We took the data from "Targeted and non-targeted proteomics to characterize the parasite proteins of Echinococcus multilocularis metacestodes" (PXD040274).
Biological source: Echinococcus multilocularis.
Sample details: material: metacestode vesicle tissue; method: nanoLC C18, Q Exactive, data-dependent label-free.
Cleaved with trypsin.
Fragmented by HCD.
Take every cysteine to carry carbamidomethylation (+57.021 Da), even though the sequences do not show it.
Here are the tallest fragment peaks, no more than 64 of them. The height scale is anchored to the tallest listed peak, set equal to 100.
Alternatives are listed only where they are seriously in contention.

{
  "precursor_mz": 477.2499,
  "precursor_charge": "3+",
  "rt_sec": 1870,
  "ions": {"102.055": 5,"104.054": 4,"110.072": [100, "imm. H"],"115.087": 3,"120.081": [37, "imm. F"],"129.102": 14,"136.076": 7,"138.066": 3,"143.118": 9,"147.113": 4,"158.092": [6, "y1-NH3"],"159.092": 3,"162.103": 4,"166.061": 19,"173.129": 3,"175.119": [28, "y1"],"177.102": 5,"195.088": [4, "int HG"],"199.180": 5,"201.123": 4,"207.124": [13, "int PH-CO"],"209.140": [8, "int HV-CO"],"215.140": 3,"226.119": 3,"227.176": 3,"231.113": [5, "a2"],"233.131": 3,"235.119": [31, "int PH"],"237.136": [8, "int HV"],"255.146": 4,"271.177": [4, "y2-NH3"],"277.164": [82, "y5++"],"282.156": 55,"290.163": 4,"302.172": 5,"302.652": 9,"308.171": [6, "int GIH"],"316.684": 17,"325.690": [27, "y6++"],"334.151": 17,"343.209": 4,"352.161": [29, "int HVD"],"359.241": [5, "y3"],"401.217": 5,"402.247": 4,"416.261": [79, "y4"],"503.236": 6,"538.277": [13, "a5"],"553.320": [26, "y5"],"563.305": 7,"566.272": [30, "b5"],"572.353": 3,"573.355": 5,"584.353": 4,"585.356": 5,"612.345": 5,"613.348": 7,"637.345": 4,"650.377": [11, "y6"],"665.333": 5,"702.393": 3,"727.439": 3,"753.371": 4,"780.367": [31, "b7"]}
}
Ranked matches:
#1 (-17.03)-QFGIHVDPHGAIR - 0.99
Modifications: cyclisation to pyroglutamate on the N-terminus; Species: Echinococcus multilocularis; Measured neutral mass: 1428.728 Da; Residues the ladder does not order: Q1-H5, V6-D7, A11-I12